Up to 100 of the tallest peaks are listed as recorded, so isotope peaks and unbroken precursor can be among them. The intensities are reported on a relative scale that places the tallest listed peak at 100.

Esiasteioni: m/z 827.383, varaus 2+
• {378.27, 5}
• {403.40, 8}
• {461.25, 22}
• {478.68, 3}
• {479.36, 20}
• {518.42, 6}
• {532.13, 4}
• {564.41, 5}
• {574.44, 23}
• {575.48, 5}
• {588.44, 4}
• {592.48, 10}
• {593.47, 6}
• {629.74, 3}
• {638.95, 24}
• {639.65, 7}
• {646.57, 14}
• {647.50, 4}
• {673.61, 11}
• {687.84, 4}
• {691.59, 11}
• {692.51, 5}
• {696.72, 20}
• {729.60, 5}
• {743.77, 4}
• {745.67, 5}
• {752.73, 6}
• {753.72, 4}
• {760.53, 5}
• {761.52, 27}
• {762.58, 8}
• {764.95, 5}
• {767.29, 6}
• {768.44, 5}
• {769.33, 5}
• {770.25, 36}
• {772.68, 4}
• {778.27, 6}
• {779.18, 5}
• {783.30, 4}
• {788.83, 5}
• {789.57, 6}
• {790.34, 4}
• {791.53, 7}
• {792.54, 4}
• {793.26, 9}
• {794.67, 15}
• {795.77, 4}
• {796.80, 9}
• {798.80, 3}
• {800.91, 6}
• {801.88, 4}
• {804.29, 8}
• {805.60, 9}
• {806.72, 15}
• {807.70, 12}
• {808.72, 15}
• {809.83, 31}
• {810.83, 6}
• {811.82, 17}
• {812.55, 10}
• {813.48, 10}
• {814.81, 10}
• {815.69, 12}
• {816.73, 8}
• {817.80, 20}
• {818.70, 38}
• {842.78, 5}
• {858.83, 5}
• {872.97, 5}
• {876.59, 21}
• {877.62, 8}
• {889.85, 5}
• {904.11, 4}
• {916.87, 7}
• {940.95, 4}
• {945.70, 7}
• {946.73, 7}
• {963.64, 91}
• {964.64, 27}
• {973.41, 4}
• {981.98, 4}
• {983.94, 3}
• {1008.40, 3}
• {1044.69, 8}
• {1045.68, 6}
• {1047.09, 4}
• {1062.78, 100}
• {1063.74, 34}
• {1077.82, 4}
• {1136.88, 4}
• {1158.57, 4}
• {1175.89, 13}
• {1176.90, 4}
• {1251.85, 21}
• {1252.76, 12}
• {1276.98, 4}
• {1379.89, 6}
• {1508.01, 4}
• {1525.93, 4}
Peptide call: DFDTIVSDDKDGAQK
Match confidence: very strong, 99%
Close rivals: -
Chemical formula: C69H108N18O29; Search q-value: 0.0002; Measured neutral mass: 1652.751 Da
Interpreted peaks: 403.40 [y4+]; 518.42 [y5+]; 646.57 [y6+]; 761.52 [y7+]; 876.59 [y8+]; 963.64 [y9+]; 1062.78 [y10+]; 1175.89 [y11+]; 638.95 [y12++]; 696.72 [y13++]; 770.25 [y14++]; 378.27 [b3+]; 479.36 [b4+]; 592.48 [b5+]; 691.59 [b6+]; 1251.85 [b11+]; 1379.89 [b13+]; 945.70 [y9-H2O+]; 1044.69 [y10-H2O+]; 461.25 [b4-H2O+]; 574.44 [b5-H2O+]; 673.61 [b6-H2O+]; 760.53 [b7-H2O+]; 564.41 [a5+]; 818.70 [prec-H2O++]; 575.48 [b5-H2O+ 13C]; 647.50 [y6+ 13C]; 692.51 [b6+ 13C]; 762.58 [y7+ 13C]; 877.62 [y8+ 13C]; 964.64 [y9+ 13C]; 1063.74 [y10+ 13C]; 1176.90 [y11+ 13C]; 1252.76 [b11+ 13C]

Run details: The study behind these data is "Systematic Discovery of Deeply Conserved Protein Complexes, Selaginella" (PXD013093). The sample is from Selaginella moellendorffii. Sample conditions: run type: fraction series; material: green tissue; extract: native protein extract, size exclusion chromatography; fraction: SEC fraction 23. Protease for the digest: trypsin. The measurements were made on Orbitrap Fusion Lumos. MS2 resolution: low (0.5 m/z tolerance).